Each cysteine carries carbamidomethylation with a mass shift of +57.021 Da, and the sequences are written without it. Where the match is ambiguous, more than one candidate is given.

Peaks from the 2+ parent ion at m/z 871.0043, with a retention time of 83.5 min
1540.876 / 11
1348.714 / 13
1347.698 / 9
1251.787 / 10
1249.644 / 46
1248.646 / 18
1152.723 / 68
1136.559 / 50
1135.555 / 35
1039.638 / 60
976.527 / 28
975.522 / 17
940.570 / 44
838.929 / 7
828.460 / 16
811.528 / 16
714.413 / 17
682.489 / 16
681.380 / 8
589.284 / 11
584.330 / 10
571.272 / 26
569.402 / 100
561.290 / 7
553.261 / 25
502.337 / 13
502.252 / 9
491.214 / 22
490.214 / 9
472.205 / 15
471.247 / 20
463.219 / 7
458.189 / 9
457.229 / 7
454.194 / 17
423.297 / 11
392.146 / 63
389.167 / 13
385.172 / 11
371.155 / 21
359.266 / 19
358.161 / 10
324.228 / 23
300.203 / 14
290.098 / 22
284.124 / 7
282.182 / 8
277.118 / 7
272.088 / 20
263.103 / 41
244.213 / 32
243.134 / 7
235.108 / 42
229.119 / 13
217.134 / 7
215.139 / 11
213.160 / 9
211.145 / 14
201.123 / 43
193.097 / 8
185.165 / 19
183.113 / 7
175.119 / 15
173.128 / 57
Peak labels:
a2+ 173.128
b2-H2O+ 183.113
b2+ 201.123
SDS-H2O internal 272.088
SDS internal 290.098
IPI internal 324.228
VEE internal 358.161
y3+ 359.266
b4-H2O+ 385.172
SDSV internal 389.167
PIIV internal 423.297
IVEE internal 471.247
b5-H2O+ 472.205
b5+ 490.214
a6+ 561.290
y5+ 569.402
b6-H2O+ 571.272
b6+ 589.284
y6+ 682.489
y7+ 811.528
y8+ 940.570
y9+ 1039.638
y10+ 1152.723
y11+ 1251.787
y14+ 1540.876
Candidates:
1) SISDSVIVEEIPIIVK [99%]
Modifications: none
Formula: C79H137N17O26
Bond coverage: 9 of 15
From protein: Ras GTPase-activating protein, putative (EHI_126270, C4LW12)
Protein positions: 288-303
Protein's organism: Entamoeba histolytica
Neutral mass: 1739.994 Da
Order not fixed by the main ion series: S1-I2, S3-S5, P12-I13, I14-K16

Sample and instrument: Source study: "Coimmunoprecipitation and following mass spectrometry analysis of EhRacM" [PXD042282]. Organism(s): Entamoeba histolytica HM-1:IMSS. Sample details: strain: HM-1:IMSS; material: trophozoites; genotype: HA-EhRacM overexpression; treatment: DSP crosslinking; medium: BIS medium; extract: anti-HA co-immunoprecipitation eluate. Enzymatic digestion was performed using trypsin. Instrument used: Orbitrap Fusion Lumos.